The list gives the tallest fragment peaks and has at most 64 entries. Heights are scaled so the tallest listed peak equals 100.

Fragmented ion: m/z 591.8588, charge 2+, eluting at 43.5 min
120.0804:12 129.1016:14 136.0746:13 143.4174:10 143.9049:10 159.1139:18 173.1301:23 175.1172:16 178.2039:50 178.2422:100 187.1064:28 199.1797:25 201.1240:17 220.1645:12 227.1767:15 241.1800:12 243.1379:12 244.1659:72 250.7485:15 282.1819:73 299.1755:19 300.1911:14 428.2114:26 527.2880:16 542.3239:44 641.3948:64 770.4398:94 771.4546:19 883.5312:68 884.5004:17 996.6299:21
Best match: VSLLEVAQVPK
Chance of being right: 99%
Molecular formula: C54H95N13O16; Theoretical neutral mass: 1181.7020 Da; Error: +0.9 ppm; Precursor neutral mass: 1181.703 Da; Order not fixed by the main ion series: V1-S2, A7-V9, P10-K11
Annotation:
129.1016,y1-H2O
159.1139,a2
173.1301,internal SL-CO
187.1064,b2
199.1797,internal LL-CO
201.1240,internal SL
227.1767,internal LL
244.1659,y2
282.1819,b3-H2O
300.1911,b3
428.2114,internal EVAQ
542.3239,b5
641.3948,b6
770.4398,y7
883.5312,y8

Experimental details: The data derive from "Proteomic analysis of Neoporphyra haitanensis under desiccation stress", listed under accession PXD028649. The biological material was derived from Pyropia haitanensis. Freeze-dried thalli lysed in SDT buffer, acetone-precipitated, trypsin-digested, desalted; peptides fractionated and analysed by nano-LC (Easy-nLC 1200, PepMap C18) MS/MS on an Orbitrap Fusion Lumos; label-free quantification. Recorded for this sample: material: thalli; treatment: desiccation to 5% relative water content. Digest: trypsin. Run on Orbitrap Fusion Lumos, fragmented with HCD.